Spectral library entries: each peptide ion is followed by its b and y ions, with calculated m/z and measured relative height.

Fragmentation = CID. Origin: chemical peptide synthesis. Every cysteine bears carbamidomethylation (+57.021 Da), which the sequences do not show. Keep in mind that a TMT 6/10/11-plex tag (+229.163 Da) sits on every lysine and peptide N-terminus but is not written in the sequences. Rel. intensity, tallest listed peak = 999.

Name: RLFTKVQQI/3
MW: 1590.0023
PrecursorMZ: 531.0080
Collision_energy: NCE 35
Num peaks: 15
193.639 20 b1^2
260.160 20 y2
323.716 10 b3^2
374.239 20 b4^2
386.271 20 b1
473.300 30 y6^2
487.287 999 y4
552.868 80 b5^2
602.403 120 b6^2
603.376 130 y8^2
646.424 10 b3
666.432 440 b7^2
730.461 170 b8^2
747.471 20 b4
844.545 10 y5

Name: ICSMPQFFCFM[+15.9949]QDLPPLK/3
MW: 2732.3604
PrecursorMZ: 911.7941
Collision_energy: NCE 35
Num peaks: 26
293.710 10 y3^2
342.236 190 y4^2
343.254 30 b1
376.276 80 y1
489.360 20 y2
503.285 10 b2
586.413 70 y3
590.317 10 b3
667.373 20 y9^2
683.465 999 y4
721.357 280 b4
747.388 20 y10^2
796.549 90 y5
818.410 20 b5
894.457 70 y12^2
946.469 70 b6
958.486 30 y13^2
1007.012 40 y14^2
1039.635 30 y7
1093.537 90 b7
1186.670 10 y8
1196.064 10 y17^2
1240.606 160 b8
1400.636 50 b9
1547.705 30 b10
1694.740 10 b11

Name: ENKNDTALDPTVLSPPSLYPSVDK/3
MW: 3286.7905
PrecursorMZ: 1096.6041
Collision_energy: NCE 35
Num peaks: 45
376.276 40 y1
491.303 10 y2
530.295 110 b5^2
580.819 20 b6^2
616.338 10 b7^2
617.848 20 y9^2
666.374 450 y10^2
672.880 40 b8^2
677.403 10 y4
709.890 30 y11^2
730.393 999 b9^2
774.456 260 y5
778.920 10 b10^2
829.443 80 b11^2
878.978 180 b12^2
915.017 40 y15^2
935.520 400 b13^2
937.519 100 y6
979.036 669 b14^2
1027.562 40 b15^2
1029.072 20 y17^2
1050.603 60 y7
1059.583 40 b5
1064.591 150 y18^2
1076.089 30 b16^2
1119.604 20 b17^2
1137.635 40 y8
1160.631 10 b6
1176.147 70 b18^2
1234.688 130 y9
1257.678 180 b19^2
1331.741 779 y10
1344.752 30 b8
1399.255 20 b22^2
1418.773 250 y11
1456.768 50 b23^2
1459.779 160 b9
1465.300 10 y23^2
1531.857 130 y12
1556.832 10 b10
1657.880 10 b11
1756.948 10 b12
1829.026 170 y15
1870.032 40 b13
1957.064 150 b14

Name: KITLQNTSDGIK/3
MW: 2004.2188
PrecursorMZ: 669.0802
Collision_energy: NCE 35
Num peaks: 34
294.218 40 b1^2
331.208 20 y4^2
350.760 100 b2^2
374.724 10 y5^2
376.276 529 y1
401.284 280 b3^2
457.826 220 b4^2
482.269 20 y7^2
489.360 110 y2
521.855 390 b5^2
546.381 929 y3
578.876 669 b6^2
587.428 160 b1
602.840 60 y9^2
629.400 519 b7^2
653.364 80 y10^2
661.408 160 y4
672.916 30 b8^2
700.512 240 b2
709.906 40 y11^2
730.430 999 b9^2
748.440 370 y5
758.940 270 b10^2
801.560 190 b3
815.482 270 b11^2
849.488 180 y6
914.644 190 b4
963.531 170 y7
1042.703 80 b5
1091.589 50 y8
1156.745 20 b6
1204.673 30 y9
1305.721 30 y10
1459.852 10 b9

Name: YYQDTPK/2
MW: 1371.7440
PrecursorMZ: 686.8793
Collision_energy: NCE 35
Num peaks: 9
376.276 290 y1
393.234 150 b1
473.328 240 y2
556.297 270 b2
574.376 689 y3
799.382 999 b4
817.462 80 y5
900.430 150 b5
980.525 160 y6

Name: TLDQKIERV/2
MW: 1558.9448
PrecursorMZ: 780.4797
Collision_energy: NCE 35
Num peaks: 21
274.187 50 y2
331.218 70 b1
403.230 10 y3
444.302 100 b2
501.319 400 y6^2
516.314 40 y4
522.826 30 b5^2
558.832 100 y7^2
559.329 999 b3
579.368 40 b6^2
615.374 20 y8^2
643.890 80 b7^2
687.387 30 b4
721.940 460 b8^2
873.572 40 y5
1001.630 789 y6
1044.645 40 b5
1116.657 80 y7
1157.729 30 b6
1229.741 70 y8
1286.772 160 b7